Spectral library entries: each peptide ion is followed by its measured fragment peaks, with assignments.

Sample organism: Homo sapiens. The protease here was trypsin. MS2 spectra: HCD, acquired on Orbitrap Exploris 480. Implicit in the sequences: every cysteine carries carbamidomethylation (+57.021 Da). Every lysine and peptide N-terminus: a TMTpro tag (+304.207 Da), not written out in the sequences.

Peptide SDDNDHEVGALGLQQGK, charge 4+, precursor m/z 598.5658
110.071/46 immonium H
141.066/3
143.118/13 int. LG-CO
146.092/3
152.057/4
169.061/3
171.113/5 int. LG
194.648/5
212.103/3
223.071/3
226.164/6 y(1)^2+
230.170/13
239.114/5 int. HE-CO
240.098/8
242.150/3 int. LQ
254.674/6 y(2)^2+
257.125/3 int. QQ
267.109/3 int. HE
297.120/3
305.214/10 tag ion
309.698/11
310.190/3 y(3)-NH3^2+
365.215/3
373.728/10
388.288/7
451.320/22 y(1)
471.716/2
472.207/3
480.721/27
485.713/3 b(6)-H2O^2+
494.718/52 b(6)^2+
507.273/6 b(2)
507.338/4
508.341/67 y(2)
536.237/3
545.242/26
550.234/8 b(7)-H2O^2+
558.739/5
559.239/100 b(7)^2+
585.771/2
594.776/9
608.774/32 b(8)^2+
618.391/4 y(3)-H2O
619.373/16 y(3)-NH3
622.300/8 b(3)
628.279/6 b(9)-H2O^2+
636.400/21 y(3)
636.783/4
637.284/88 b(9)^2+
658.805/10
663.798/5 b(10)-H2O^2+
672.302/4
672.803/60 b(10)^2+
715.348/3
729.345/8 b(11)^2+
730.406/6
736.344/4 b(4)
747.432/10 y(4)-NH3
753.369/2
757.856/18 b(12)^2+
850.368/2
851.370/42 b(5)
988.430/5 b(6)
1117.470/3 b(7)
Confidence: 99%

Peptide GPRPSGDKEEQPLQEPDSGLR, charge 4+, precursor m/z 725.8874
110.071/8
112.050/8
112.087/7 immonium R-NH3
136.062/20
152.056/29
158.092/10 y(1)-NH3
175.119/44 y(1)
183.149/11
213.087/8 int. PD
230.113/6
230.170/40
246.156/7
272.171/12
305.214/17 tag ion
308.198/7 b(3)^2+
339.202/9 int. QPL
362.235/8 b(1)
401.214/12
415.229/6 y(4)-NH3
432.256/100 y(4)
451.319/12
486.264/22 b(7)^2+
526.359/8
547.282/7 y(5)
554.641/17 b(10)^3+
587.995/15
597.327/36 b(11)^3+
598.362/7 b(3)-NH3
627.308/9 y(6)-NH3
629.677/9 b(12)^3+
644.335/70 y(6)
658.041/9
659.830/17
667.372/11 b(13)^3+
710.058/9 b(14)^3+
721.635/7 precursor-NH3^4+
753.072/8 b(15)^3+
754.399/10
762.410/7
773.377/19 y(7)
816.401/9
817.418/11
817.924/17
818.426/20
831.458/7 b(10)^2+
884.412/12 y(8)-NH3
895.486/20 b(11)^2+
901.435/28 y(8)
909.802/6
910.135/13
915.474/21
922.997/7
971.521/10 b(7)
1011.526/8
1014.519/14 y(9)
1051.544/6 y(16)^2+
1111.573/40 y(10)
1221.613/6
1222.616/8
1278.630/9
1287.140/10
1293.651/21
1294.651/33
1295.654/53
Confidence: 99%

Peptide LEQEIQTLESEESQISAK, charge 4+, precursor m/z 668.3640
110.071/4
120.081/15
136.076/4
159.076/5 int. SA
175.119/5
181.061/5
187.144/7 int. TL-CO
189.087/5 int. ES-CO
195.076/4
197.128/6 int. TL-H2O
199.071/11 int. ES-H2O
212.103/14 int. QT-H2O
213.087/5
215.139/10 int. TL
216.098/11 int. SQ
217.082/14 int. ES
230.113/6 int. QT
230.170/14
240.098/5 int. EQ-H2O
241.082/13 int. EE-H2O
242.150/7 int. IQ
243.134/7 int. EI
258.108/8 int. EQ
259.092/6 int. EE
305.214/10 tag ion
308.160/5
310.103/6
325.187/7
327.130/6
328.114/10 int. ESE-H2O
338.203/6
346.124/12 int. ESE
388.288/5
402.725/14
404.283/9
418.298/29 b(1)
451.320/54 y(1)
459.267/4
522.357/40 y(2)
547.341/36 b(2)
564.815/12
567.346/4
573.819/10
607.359/5
609.351/5
609.389/91 y(3)
666.308/6
675.399/34 b(3)
722.473/21 y(4)
776.448/11 a(4)
796.415/7
803.440/6
804.442/100 b(4)
836.484/5
853.438/6
889.531/4 a(5)
917.526/39 b(5)
928.509/4
937.563/5 y(6)
982.480/9
1045.585/11 b(6)
1110.538/8
1128.623/6 b(7)-H2O
1146.631/4 b(7)
Confidence: 99%

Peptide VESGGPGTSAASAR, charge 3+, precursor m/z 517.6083
110.071/13
112.051/6
112.087/4 immonium R-NH3
115.087/4
116.071/7
136.062/13
152.057/6
155.081/19 int. GP
158.092/9 y(1)-NH3
159.076/8 int. GT
171.076/5
173.092/5
173.150/4
175.119/29 y(1)
181.061/4
188.647/4
212.103/7 int. GGP
228.134/4
229.129/6 y(2)-NH3
230.170/19
238.119/7 int. PGT-H2O
256.129/5 int. PGT
301.677/10
305.214/14 tag ion
316.161/5 y(3)-NH3
323.225/4
330.188/5
333.188/8 y(3)
351.680/5 y(8)-H2O^2+
376.288/10 a(1)
400.206/10 y(9)-H2O^2+
404.225/20 y(4)
404.283/35 b(1)
409.212/4 y(9)^2+
451.320/10
475.262/24 y(5)
505.330/4 a(2)
533.325/21 b(2)
544.284/3 y(6)-H2O
562.294/41 y(6)
583.398/12
602.347/7 b(3)-H2O
620.357/10 b(3)
659.369/4 b(4)-H2O
663.342/20 y(7)
677.379/18 b(4)
702.351/18 y(8)-H2O
706.405/8 a(5)
716.389/8 b(5)-H2O
720.363/38 y(8)
729.503/6
734.400/56 b(5)
799.405/4 y(9)-H2O
804.548/9
817.415/10 y(9)
848.565/5
861.569/14
876.471/5
877.474/9
877.591/17
878.483/10
878.595/34
879.474/9
879.591/100
Confidence: 99%